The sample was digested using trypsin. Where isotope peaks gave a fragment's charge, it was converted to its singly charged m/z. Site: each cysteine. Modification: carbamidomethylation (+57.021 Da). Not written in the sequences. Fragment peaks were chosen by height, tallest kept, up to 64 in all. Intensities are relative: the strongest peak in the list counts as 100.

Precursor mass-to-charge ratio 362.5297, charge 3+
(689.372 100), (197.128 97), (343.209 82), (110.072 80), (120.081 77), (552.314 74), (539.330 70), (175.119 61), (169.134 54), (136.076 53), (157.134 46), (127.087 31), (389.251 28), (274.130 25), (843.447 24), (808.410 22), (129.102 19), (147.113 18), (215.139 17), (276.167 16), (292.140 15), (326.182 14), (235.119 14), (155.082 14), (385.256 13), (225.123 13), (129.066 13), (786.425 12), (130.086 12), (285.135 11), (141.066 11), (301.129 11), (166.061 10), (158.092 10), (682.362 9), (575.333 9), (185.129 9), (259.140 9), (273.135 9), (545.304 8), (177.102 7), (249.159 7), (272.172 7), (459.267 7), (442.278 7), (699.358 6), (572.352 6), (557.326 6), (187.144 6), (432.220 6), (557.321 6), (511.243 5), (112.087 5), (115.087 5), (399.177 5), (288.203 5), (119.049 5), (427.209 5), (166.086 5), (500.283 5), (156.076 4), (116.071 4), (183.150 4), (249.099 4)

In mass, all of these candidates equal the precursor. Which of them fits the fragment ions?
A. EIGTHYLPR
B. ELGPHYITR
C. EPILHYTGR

It is B, ELGPHYITR.

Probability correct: 0.99
Ions assigned:
y5+ 689.372
imm H 110.072
y4+ 552.314
y1+ 175.119
imm Y 136.076
y3+ 389.251
y7+ 843.447
a2+ 215.139
y2+ 276.167
internal GPH 292.140
b2-H2O+ 225.123
y6+ 786.425
y1-NH3+ 158.092
y2-NH3+ 259.140
imm R-NH3 112.087